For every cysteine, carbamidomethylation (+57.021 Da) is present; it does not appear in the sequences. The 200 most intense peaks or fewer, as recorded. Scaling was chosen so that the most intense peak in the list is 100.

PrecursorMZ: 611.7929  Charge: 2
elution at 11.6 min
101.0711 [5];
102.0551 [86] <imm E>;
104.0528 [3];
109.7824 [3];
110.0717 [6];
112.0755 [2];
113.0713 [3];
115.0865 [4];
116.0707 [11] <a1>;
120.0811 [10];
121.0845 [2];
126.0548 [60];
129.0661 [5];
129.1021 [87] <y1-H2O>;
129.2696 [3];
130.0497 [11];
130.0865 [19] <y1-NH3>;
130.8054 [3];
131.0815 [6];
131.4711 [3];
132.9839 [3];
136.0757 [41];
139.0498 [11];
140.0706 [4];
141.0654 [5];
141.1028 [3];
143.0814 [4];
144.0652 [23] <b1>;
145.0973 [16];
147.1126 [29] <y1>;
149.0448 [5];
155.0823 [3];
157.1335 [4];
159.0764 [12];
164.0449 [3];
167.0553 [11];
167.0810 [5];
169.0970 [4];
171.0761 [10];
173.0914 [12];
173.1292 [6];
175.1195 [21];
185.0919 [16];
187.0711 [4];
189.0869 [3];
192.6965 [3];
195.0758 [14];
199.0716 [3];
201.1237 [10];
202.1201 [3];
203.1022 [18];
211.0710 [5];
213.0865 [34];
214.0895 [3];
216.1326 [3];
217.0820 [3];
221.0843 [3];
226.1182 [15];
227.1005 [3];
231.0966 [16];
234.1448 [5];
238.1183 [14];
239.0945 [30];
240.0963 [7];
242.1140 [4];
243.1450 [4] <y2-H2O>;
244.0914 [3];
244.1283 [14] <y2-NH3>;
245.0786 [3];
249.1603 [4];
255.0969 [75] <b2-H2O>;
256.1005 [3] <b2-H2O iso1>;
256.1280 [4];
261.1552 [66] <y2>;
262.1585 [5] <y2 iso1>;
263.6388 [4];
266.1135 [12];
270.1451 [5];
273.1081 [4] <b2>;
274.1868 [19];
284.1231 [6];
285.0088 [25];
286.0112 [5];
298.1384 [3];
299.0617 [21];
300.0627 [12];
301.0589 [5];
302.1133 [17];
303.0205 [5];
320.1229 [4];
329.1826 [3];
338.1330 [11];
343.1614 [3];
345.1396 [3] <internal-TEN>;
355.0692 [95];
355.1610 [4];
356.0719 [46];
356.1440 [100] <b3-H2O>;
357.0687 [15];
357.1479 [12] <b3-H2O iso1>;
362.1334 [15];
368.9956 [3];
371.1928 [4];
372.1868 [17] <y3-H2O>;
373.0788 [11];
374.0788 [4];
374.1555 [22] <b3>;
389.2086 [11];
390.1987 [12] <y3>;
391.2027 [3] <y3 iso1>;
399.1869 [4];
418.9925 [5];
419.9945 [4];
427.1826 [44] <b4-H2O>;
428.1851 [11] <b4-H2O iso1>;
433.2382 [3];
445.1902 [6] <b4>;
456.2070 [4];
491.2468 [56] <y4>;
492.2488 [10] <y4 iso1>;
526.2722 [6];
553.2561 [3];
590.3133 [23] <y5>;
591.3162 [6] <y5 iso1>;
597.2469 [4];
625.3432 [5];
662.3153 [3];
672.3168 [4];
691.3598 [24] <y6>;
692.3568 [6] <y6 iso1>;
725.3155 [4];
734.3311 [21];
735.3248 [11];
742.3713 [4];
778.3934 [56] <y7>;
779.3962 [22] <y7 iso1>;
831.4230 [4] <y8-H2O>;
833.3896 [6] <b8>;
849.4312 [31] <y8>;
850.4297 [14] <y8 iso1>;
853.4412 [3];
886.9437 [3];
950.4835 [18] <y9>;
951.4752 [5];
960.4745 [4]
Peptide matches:
1. [Acetyl]-TETASTVTENK	near certain
Modifications: acetylation on the N-terminus | Calculated monoisotopic mass: 1221.5725 Da | Precursor error: -1.0 ppm | Bond coverage: 10 of 10 | Protein: Tyrosine-protein phosphatase non-receptor type substrate 1 (SIRPA, P78324) | Location: 296-306 | Observed mass: 1221.571 Da | Order not fixed by the main ion series: none

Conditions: Organism: Homo sapiens. Cleaved with trypsin. Tandem mass spectra were obtained by HCD.